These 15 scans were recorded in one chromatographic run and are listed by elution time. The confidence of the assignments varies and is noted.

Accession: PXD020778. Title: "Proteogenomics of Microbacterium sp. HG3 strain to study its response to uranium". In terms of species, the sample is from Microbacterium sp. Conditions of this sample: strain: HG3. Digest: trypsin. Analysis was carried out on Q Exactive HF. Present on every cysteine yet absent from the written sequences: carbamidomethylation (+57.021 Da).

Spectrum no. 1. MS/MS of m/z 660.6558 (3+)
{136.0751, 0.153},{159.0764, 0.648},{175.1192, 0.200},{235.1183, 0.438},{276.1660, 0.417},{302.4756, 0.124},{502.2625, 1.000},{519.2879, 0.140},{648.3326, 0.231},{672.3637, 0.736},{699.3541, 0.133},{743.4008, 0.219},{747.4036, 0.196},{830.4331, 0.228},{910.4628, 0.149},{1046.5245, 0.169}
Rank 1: SALPHAHGYSESAGLPETR
Chance of being right: 0.90
Fragment annotation: 136.0751 (Imm-Y) | 159.0764 (b2+) | 175.1192 (y1+) | 235.1183 (PH internal) | 276.1660 (y2+) | 502.2625 (y4+) | 672.3637 (y6+) | 743.4008 (y7+) | 830.4331 (y8+) | 1046.5245 (y10+)

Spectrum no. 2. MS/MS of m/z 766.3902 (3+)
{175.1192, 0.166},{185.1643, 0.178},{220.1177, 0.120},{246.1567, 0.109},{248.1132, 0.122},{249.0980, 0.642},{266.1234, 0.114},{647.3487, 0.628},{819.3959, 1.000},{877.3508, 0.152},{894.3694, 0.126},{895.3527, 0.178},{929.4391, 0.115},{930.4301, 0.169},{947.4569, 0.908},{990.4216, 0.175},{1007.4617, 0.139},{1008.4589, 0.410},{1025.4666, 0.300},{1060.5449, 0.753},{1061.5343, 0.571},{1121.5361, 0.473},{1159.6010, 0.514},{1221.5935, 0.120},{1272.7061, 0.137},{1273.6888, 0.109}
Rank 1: QHGGETNTSLIVLQGDGSEKAR
Chance of being right: 0.90
Fragment annotation: 175.1192 (y1+) | 246.1567 (y2+) | 248.1132 (b2-H2O+) | 249.0980 (b2-NH3+) | 266.1234 (b2+) | 647.3487 (y6+) | 819.3959 (y8+) | 894.3694 (b9-H2O+) | 895.3527 (b9-NH3+) | 929.4391 (y9-H2O+) | 930.4301 (y9-NH3+) | 947.4569 (y9+) | 1007.4617 (b10-H2O+) | 1025.4666 (b10+) | 1060.5449 (y10+) | 1159.6010 (y11+)

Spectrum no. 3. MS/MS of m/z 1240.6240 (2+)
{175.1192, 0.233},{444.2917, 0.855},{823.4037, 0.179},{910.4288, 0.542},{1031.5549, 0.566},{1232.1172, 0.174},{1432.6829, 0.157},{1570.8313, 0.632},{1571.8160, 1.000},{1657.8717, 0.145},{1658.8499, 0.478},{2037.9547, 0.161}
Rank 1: VTATPSEHSPEGKQPVEFDAVVR
Chance of being right: 0.60
Fragment annotation: 175.1192 (y1+) | 444.2917 (y4+) | 823.4037 (b8+) | 910.4288 (b9+) | 1031.5549 (y9+) | 1232.1172 (precursor-NH3++) | 1432.6829 (b14-NH3+) | 1570.8313 (y14+) | 1657.8717 (y15+)

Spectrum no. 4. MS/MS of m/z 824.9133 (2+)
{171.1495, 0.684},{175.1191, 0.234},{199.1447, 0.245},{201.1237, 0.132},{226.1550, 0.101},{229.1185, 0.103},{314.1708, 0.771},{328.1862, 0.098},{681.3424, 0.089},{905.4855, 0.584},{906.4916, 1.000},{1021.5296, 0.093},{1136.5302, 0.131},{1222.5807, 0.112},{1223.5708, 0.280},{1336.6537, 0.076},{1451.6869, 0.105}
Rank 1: VVDLSDDPKASAFER
Chance of being right: 0.90
Fragment annotation: 171.1495 (a2+) | 175.1191 (y1+) | 199.1447 (b2+) | 201.1237 (LS internal) | 226.1550 (PK internal) | 229.1185 (DL internal) | 314.1708 (b3+) | 328.1862 (VDL internal) | 905.4855 (y8+) | 1222.5807 (y11+)

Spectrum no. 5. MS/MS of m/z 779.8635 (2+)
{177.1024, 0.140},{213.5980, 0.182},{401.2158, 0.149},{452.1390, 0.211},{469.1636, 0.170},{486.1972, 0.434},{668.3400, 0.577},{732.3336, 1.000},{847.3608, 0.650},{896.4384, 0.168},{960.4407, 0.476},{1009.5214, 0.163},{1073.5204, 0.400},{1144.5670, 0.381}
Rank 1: DGNQALIDPM(+15.99)SPER
Chance of being right: 0.90
Fragment annotation: 401.2158 (y3+) | 469.1636 (b5-NH3+) | 486.1972 (b5+) | 668.3400 (y6-CH4SO+) | 732.3336 (y6+) | 847.3608 (y7+) | 960.4407 (y8+) | 1073.5204 (y9+) | 1144.5670 (y10+)

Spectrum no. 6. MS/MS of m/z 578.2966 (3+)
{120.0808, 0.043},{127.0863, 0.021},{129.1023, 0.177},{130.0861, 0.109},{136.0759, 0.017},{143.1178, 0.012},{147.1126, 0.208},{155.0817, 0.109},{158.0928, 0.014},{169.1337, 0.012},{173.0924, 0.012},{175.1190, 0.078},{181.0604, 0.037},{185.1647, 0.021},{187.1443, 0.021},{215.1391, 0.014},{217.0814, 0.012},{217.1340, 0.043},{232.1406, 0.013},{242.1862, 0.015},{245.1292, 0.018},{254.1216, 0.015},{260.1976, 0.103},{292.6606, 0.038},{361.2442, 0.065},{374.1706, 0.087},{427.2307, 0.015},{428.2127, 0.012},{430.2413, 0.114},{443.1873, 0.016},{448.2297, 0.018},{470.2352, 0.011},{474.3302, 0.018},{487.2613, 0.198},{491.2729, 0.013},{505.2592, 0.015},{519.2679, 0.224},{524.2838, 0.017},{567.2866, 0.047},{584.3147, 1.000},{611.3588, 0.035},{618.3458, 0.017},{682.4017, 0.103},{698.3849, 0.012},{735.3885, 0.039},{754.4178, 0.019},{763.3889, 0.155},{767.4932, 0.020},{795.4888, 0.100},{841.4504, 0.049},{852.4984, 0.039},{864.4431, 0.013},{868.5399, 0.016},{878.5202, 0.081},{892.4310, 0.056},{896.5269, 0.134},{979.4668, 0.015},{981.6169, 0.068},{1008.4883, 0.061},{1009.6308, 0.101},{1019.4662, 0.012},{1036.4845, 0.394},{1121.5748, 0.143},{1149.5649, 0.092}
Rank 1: RQYAPFESGLPGPTGR
Chance of being right: 0.99
Fragment annotation: 120.0808 (Imm-F) | 127.0863 (PG-CO internal) | 136.0759 (Imm-Y) | 155.0817 (PG internal) | 158.0928 (y1-NH3+) | 175.1190 (y1+) | 217.0814 (ES internal) | 217.1340 (PF-CO internal) | 232.1406 (y2+) | 245.1292 (PF internal) | 292.6606 (y6++) | 374.1706 (PFE internal) | 430.2413 (y4+) | 448.2297 (b3+) | 470.2352 (y5-NH3+) | 487.2613 (y5+) | 491.2729 (a4+) | 519.2679 (b4+) | 567.2866 (y6-NH3+) | 584.3147 (y6+) | 735.3885 (a6+) | 754.4178 (y8+) | 763.3889 (b6+) | 841.4504 (y9+) | 892.4310 (b7+) | 979.4668 (b8+) | 1008.4883 (a9+) | 1019.4662 (b9-NH3+) | 1036.4845 (b9+) | 1121.5748 (a10+) | 1149.5649 (b10+)
Likely co-fragmented peptide: NRLNLALTLK/2 at m/z 578.36, with 147.1126 (y1+) | 260.1976 (y2+) | 361.2442 (y3+) | 474.3302 (y4+) | 611.3588 (b5+) | 682.4017 (b6+) | 795.4888 (b7+) | 896.5269 (b8+)

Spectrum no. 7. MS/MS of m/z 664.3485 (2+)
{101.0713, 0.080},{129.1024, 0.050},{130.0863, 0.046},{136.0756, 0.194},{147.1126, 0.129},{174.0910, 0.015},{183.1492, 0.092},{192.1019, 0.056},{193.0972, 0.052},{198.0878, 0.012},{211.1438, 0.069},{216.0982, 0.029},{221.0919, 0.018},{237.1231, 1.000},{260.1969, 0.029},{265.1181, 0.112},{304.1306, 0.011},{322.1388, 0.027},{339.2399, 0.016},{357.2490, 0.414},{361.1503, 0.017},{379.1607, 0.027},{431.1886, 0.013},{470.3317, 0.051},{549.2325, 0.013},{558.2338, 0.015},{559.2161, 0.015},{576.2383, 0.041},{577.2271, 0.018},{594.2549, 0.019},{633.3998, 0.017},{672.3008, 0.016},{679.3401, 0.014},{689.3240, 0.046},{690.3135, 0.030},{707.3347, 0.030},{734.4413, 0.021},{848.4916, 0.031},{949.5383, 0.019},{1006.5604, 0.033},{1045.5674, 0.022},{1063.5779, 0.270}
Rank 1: TYGGTNTYIPIK
Chance of being right: 0.99
Fragment annotation: 129.1024 (y1-H2O+) | 130.0863 (y1-NH3+) | 136.0756 (Imm-Y) | 147.1126 (y1+) | 183.1492 (IP-CO internal) | 193.0972 (YG-CO internal) | 198.0878 (TN-H2O internal) | 211.1438 (IP internal) | 216.0982 (TN internal) | 221.0919 (YG internal) | 237.1231 (a2+) | 260.1969 (y2+) | 265.1181 (b2+) | 304.1306 (b3-H2O+) | 322.1388 (b3+) | 339.2399 (y3-H2O+) | 357.2490 (y3+) | 361.1503 (b4-H2O+) | 379.1607 (b4+) | 470.3317 (y4+) | 576.2383 (b6-H2O+) | 577.2271 (b6-NH3+) | 594.2549 (b6+) | 633.3998 (y5+) | 734.4413 (y6+) | 848.4916 (y7+) | 949.5383 (y8+) | 1006.5604 (y9+) | 1045.5674 (y10-H2O+) | 1063.5779 (y10+)

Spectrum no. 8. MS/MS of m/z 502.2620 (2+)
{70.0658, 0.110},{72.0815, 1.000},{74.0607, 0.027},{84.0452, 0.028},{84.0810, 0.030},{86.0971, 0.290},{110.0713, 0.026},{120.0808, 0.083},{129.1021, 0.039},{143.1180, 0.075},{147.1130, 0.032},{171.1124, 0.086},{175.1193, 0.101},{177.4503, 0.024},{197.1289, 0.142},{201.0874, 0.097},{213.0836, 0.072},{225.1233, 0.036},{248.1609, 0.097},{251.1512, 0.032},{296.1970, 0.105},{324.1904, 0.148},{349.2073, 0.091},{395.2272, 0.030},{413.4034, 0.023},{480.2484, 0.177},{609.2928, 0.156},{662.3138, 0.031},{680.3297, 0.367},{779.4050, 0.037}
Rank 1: (-17.03)-QLVAEMTTK
Chance of being right: 0.99
Fragment annotation: 72.0815 (Imm-V) | 74.0607 (Imm-T) | 84.0452 (a1+) | 84.0810 (Imm-K-NH3) | 86.0971 (Imm-L/I) | 129.1021 (y1-H2O+) | 143.1180 (VA-CO internal) | 147.1130 (y1+) | 171.1124 (VA internal) | 197.1289 (a2+) | 201.0874 (AE internal) | 225.1233 (b2+) | 248.1609 (y2+) | 296.1970 (a3+) | 324.1904 (b3+) | 349.2073 (y3+) | 395.2272 (b4+) | 480.2484 (y4+) | 609.2928 (y5+) | 662.3138 (y6-H2O+) | 680.3297 (y6+) | 779.4050 (y7+)

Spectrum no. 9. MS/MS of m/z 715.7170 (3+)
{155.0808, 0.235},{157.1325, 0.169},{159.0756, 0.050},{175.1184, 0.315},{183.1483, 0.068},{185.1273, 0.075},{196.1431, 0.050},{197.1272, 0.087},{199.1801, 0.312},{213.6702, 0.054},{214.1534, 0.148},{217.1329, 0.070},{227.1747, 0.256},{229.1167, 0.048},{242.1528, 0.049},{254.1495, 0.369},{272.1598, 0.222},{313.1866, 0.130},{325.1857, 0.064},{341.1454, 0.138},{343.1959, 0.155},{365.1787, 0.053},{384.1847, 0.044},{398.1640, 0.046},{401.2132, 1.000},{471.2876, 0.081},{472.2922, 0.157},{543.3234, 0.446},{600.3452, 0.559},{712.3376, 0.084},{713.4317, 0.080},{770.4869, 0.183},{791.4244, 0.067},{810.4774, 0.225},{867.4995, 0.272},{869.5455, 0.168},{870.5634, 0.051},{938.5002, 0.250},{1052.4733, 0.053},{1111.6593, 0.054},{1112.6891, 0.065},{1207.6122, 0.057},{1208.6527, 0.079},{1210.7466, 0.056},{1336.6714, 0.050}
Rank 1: ILIADHQFPGADGPLGPTAVR
Chance of being right: 0.90
Fragment annotation: 175.1184 (y1+) | 199.1801 (a2+) | 227.1747 (b2+) | 254.1495 (TAV-H2O internal) | 272.1598 (TAV internal) | 325.1857 (GPLG internal) | 341.1454 (PGAD internal) | 398.1640 (PGADG internal) | 543.3234 (y5+) | 600.3452 (y6+) | 713.4317 (y7+) | 810.4774 (y8+) | 867.4995 (y9+) | 938.5002 (b8+)

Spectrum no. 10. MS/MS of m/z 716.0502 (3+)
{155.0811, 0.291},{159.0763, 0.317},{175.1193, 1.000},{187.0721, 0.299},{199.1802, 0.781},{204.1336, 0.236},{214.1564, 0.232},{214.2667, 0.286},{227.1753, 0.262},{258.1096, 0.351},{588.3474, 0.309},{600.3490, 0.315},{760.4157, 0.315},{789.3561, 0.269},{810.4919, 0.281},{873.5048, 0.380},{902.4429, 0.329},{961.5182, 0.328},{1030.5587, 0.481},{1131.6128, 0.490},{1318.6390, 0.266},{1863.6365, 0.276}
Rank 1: M(+15.99)QISGQGALITGGASGLGLATAR
Chance of being right: 0.90
Fragment annotation: 175.1193 (y1+) | 588.3474 (y6+) | 789.3561 (b8+) | 902.4429 (b9+) | 1030.5587 (y12+) | 1131.6128 (y13+)

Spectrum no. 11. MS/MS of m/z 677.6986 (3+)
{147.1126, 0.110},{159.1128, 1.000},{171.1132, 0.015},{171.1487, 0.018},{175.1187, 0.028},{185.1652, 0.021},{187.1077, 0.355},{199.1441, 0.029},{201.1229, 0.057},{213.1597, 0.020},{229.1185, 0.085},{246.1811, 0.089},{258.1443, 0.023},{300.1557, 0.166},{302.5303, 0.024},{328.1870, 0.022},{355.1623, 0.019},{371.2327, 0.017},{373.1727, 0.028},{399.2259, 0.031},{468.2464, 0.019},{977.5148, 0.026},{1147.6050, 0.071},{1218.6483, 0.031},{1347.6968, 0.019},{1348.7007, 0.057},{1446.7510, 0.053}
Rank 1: SVADLVVEAGLMSREEVVK
Chance of being right: 0.99
Fragment annotation: 147.1126 (y1+) | 159.1128 (a2+) | 171.1132 (VA internal) | 171.1487 (VV-CO internal) | 185.1652 (LV-CO internal) | 187.1077 (b2+) | 199.1441 (VV internal) | 201.1229 (DL-CO internal) | 213.1597 (LV internal) | 229.1185 (DL internal) | 246.1811 (y2+) | 258.1443 (b3+) | 300.1557 (ADL internal) | 328.1870 (DLV internal) | 355.1623 (b4-H2O+) | 373.1727 (b4+) | 399.2259 (VADL internal) | 468.2464 (b5-H2O+) | 977.5148 (y8+) | 1147.6050 (y10+) | 1218.6483 (y11+) | 1347.6968 (y12+) | 1446.7510 (y13+)

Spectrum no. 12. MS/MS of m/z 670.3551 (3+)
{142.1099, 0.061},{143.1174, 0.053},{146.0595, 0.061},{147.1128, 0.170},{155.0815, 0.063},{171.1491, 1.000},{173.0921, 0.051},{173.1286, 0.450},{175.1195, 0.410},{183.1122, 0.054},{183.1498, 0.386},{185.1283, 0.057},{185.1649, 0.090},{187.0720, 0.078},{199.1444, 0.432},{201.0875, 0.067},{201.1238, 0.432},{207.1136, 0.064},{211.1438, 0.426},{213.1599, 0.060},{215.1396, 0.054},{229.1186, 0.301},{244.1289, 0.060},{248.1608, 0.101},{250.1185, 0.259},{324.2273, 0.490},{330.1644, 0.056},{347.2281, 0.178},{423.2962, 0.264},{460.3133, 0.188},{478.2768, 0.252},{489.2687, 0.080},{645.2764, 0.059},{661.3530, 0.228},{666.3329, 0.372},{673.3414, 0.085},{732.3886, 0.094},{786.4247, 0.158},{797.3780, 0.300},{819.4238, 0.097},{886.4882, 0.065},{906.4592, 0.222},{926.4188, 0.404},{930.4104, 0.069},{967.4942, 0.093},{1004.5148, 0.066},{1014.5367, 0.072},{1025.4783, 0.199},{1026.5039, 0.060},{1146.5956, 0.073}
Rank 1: VVPGRFQSLVEMGMGFVR
Chance of being right: 0.90
Fragment annotation: 171.1491 (a2+) | 175.1195 (y1+) | 199.1444 (b2+) | 478.2768 (y4+) | 666.3329 (y6+) | 673.3414 (PGRFQS internal) | 797.3780 (y7+) | 926.4188 (y8+) | 1025.4783 (y9+)
Likely co-fragmented peptide: VETDAELDGIFSAATAAAEK/3 at m/z 670.32, with 147.1128 (y1+) | 229.1186 (b2+) | 330.1644 (b3+) | 489.2687 (y5+) | 661.3530 (y7+) | 732.3886 (y8+) | 819.4238 (y9+)

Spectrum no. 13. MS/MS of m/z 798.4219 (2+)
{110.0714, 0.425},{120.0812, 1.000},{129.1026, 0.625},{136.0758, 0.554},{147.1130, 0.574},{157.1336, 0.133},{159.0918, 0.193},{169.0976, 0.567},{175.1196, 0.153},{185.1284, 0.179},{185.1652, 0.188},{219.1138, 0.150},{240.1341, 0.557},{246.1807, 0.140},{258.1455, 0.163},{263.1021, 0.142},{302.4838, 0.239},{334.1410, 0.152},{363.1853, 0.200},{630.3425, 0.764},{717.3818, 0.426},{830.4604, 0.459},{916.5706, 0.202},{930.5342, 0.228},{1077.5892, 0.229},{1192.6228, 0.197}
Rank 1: VSAFDFVLSPGITDK
Chance of being right: 0.90
Fragment annotation: 120.0812 (Imm-F) | 129.1026 (y1-H2O+) | 147.1130 (y1+) | 169.0976 (b2-H2O+) | 219.1138 (AF internal) | 240.1341 (b3-H2O+) | 258.1455 (b3+) | 263.1021 (FD internal) | 334.1410 (AFD internal) | 363.1853 (y3+) | 630.3425 (y6+) | 717.3818 (y7+) | 830.4604 (y8+)

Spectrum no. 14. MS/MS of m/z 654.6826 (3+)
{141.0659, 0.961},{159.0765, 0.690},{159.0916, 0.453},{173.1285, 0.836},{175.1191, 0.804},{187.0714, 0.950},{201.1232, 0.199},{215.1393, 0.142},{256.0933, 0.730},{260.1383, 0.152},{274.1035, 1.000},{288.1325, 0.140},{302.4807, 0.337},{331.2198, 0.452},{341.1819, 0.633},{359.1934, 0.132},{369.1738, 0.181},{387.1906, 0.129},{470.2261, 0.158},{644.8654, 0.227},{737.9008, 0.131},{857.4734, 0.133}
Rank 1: ADSLTWSDVLTSLLERR
Chance of being right: 0.90
Fragment annotation: 159.0765 (a2+) | 159.0916 (Imm-W) | 173.1285 (SL-CO internal) | 175.1191 (y1+) | 187.0714 (b2+) | 201.1232 (SL internal) | 215.1393 (LT internal) | 256.0933 (b3-H2O+) | 260.1383 (TW-CO internal) | 274.1035 (b3+) | 288.1325 (TW internal) | 331.2198 (y2+) | 359.1934 (a4+) | 369.1738 (b4-H2O+) | 387.1906 (b4+) | 470.2261 (b5-H2O+) | 644.8654 (y11++) | 737.9008 (y12++)

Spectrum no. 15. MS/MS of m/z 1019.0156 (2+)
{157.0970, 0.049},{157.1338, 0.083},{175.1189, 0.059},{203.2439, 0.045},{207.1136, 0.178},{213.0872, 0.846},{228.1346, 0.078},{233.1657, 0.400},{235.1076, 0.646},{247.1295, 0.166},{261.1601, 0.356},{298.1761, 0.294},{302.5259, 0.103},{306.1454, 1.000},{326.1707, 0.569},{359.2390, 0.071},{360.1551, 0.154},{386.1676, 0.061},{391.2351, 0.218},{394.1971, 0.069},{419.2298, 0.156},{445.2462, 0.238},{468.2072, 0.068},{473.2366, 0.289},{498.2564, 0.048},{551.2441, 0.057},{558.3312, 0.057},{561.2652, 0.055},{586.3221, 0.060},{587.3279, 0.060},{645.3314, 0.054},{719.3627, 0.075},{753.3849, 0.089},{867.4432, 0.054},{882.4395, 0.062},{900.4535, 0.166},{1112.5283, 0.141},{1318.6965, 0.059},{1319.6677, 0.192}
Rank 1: YAAIPGTPDTALFPDIFLD
Chance of being right: 0.90
Fragment annotation: 207.1136 (a2+) | 235.1076 (b2+) | 247.1295 (y2+) | 306.1454 (b3+) | 326.1707 (PDI internal) | 360.1551 (FPD internal) | 391.2351 (a4+) | 394.1971 (y3+) | 419.2298 (b4+) | 468.2072 (PGTPD internal) | 473.2366 (LFPD internal) | 498.2564 (PDTAL internal) | 586.3221 (PDIFL internal) | 719.3627 (y6+)